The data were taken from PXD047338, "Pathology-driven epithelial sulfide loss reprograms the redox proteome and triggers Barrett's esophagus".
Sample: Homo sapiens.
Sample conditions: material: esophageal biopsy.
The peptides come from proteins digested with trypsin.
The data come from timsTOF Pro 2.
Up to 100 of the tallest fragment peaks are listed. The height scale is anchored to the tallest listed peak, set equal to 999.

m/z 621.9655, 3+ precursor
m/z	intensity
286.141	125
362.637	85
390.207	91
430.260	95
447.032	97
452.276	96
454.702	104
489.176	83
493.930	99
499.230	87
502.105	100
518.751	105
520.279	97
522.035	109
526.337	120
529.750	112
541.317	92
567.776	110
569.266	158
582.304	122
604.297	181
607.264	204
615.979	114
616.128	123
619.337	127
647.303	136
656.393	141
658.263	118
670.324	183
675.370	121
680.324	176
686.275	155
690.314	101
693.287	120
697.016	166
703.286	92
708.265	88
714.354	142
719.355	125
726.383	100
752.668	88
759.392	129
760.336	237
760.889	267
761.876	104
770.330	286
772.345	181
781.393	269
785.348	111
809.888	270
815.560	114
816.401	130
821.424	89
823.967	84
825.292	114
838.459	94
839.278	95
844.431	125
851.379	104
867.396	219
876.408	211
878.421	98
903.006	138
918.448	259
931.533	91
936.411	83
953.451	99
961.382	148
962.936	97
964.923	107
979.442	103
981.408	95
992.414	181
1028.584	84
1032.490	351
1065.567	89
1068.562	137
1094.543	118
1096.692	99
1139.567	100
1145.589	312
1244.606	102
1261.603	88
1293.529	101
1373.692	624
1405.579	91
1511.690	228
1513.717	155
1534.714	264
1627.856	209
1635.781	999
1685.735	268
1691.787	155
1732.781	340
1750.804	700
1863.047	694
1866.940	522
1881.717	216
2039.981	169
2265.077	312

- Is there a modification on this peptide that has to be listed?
  Negative.

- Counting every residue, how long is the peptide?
  A total of 14 residues.

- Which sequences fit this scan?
  LDDFLDLNHKYWER (confidence 0.99)

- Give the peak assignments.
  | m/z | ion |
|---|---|
| 604.30 | b5 |
| 615.98 | precursor-H2O+++ |
| 760.89 | y11++ |
| 772.35 | b12-NH3++ |
| 781.39 | y5 |
| 809.89 | y12-NH3++ |
| 867.40 | y13-NH3++ |
| 918.45 | y6 |
| 1032.49 | y7 |
| 1145.59 | y8 |
| 1373.69 | y10 |
| 1635.78 | y12 |
| 1732.78 | y13-H2O |
| 1750.80 | y13 |

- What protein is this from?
  Ubiquitin-like domain-containing CTD phosphatase 1 (UBLCP1, Q8WVY7), residues 297 to 310.

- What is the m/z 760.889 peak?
  m/z 760.889 corresponds to y11++, i.e. the last 11 residues (FLDLNHKYWER), charge 2+.

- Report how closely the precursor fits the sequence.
  Theory gives m/z 621.9723; the error is then -11.0 ppm.